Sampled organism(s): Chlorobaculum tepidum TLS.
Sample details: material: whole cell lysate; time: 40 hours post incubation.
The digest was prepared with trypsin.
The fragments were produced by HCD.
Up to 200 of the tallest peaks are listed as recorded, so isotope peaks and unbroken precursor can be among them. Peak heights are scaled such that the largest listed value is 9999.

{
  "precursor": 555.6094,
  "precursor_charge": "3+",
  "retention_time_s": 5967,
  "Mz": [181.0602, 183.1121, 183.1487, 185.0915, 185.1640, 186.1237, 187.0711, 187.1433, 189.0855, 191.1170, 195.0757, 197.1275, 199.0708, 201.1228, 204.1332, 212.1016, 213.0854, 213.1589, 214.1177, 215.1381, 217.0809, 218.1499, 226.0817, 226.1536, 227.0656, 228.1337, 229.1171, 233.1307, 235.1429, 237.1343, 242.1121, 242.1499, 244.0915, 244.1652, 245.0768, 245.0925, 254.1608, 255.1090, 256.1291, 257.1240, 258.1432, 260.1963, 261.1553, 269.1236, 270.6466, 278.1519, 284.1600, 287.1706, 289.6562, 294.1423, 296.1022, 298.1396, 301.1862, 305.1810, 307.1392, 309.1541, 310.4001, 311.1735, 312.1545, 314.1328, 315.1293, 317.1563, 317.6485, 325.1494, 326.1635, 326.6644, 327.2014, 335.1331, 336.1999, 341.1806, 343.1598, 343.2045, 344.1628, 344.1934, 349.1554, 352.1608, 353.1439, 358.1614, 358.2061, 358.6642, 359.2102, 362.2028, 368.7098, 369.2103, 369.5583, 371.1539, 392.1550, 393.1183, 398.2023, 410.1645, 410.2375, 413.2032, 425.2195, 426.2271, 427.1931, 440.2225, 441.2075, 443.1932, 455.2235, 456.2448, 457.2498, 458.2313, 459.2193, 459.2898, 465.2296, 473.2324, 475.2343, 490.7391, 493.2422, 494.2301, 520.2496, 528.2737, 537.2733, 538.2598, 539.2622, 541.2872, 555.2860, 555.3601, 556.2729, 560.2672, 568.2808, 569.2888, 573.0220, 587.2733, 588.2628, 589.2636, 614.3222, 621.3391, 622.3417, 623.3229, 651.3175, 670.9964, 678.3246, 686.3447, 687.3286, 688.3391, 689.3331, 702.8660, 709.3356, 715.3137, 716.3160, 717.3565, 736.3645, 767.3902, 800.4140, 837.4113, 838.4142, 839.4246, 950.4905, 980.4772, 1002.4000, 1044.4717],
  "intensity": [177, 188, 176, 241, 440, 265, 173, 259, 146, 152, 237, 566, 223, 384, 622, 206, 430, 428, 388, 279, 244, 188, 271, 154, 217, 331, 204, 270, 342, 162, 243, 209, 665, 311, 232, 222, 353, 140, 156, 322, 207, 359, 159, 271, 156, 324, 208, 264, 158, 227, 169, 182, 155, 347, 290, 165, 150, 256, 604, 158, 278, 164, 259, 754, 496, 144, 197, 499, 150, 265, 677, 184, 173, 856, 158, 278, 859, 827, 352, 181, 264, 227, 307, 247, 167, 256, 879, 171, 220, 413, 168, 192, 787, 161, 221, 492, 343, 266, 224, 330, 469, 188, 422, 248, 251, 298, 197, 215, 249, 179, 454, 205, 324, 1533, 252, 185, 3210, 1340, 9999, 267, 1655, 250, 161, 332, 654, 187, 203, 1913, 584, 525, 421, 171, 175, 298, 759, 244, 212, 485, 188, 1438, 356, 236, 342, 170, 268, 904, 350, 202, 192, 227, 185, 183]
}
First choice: RPGEQM[Oxidation]ITDPVFMK
ID confidence: 0.99
Alternatives: none close
Elemental formula: C72H117N19O22S2 | Theoretical neutral mass: 1663.8062 Da | Mass error: +0.1 ppm | Cleavages seen: 9 of 13 | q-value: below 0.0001 | Protein: Glucose-6-phosphate 1-dehydrogenase (zwf, Q8KBB6) | Residues: 394-407 | Observed mass: 1663.806 Da | Order not fixed by the main ion series: R1-P2, G3-E4, P10-V11, M13-K14
What each peak is: b4-NH3++ = 212.1016; b2-NH3+ = 237.1343; b2+ = 254.1608; y2+ = 278.1519; y5++ = 311.1735; DPV internal = 312.1545; TDP internal = 314.1328; GEQ internal = 315.1293; PVF internal = 344.1934; b6-H2O++ = 349.1554; b6++ = 358.1614; b6++ M+1 = 358.6642; TDPV internal = 413.2032; y3+ = 425.2195; y3+ M+1 = 426.2271; b4+ = 440.2225; DPVF internal = 459.2193; b8++ = 465.2296; PVFM internal = 475.2343; b5+ = 568.2808; b5+ M+1 = 569.2888; y5+ = 621.3391; y5+ M+1 = 622.3417; b6-CH4SO+ = 651.3175; b6+ = 715.3137; b6+ M+1 = 716.3160; y6+ = 736.3645; y7+ = 837.4113; y7+ M+1 = 838.4142; y7+ M+2 = 839.4246; y8+ = 950.4905; b9-CH4SO+ = 980.4772; b9+ = 1044.4717